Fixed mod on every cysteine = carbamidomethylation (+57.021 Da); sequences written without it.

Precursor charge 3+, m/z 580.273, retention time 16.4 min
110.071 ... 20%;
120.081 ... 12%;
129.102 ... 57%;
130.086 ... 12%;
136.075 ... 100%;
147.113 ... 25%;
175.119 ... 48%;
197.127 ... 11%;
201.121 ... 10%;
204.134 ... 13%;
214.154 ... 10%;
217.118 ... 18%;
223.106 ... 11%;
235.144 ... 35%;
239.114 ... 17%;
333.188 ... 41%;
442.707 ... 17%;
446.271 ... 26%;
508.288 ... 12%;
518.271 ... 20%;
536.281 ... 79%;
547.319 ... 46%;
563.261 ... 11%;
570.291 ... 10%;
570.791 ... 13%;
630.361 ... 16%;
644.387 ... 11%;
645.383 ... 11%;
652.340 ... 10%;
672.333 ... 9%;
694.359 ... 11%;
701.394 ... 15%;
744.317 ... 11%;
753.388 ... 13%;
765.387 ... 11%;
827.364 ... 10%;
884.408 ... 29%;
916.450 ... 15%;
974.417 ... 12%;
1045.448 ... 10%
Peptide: YVTHDQTEAM(ox)TLGTR
Certainty: 99%
Alternative assignments: none found
Mods: oxidation on M10; Elemental formula: C72H115N21O27S; Theoretical neutral mass: 1737.7992 Da; Intensity explained: 47%; Bonds covered: 6 of 14; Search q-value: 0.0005; Neutral mass: 1737.797 Da; Order not fixed by the main ion series: Y1-E8, G13-T14
Assigned peaks:
- 136.075: immonium Y
- 175.119: y1
- 547.319: y5
- 333.188: y3
- 235.144: a2
- 446.271: y4
- 110.071: immonium H
- 239.114: int. TH
- 701.394: y7-CH4SO
- 974.417: b8
- 765.387: y7
- 694.359: y6
- 827.364: b7-H2O
- 201.121: int. VT
- 1045.448: b9

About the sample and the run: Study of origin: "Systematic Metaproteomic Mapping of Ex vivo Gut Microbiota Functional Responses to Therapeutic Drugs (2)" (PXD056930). The sample: organism: human gut metagenome; material: feces (ex vivo cultured gut microbiota). The enzyme used for digestion was trypsin. Acquisition details: instrument Orbitrap Exploris 480, fragmentation HCD.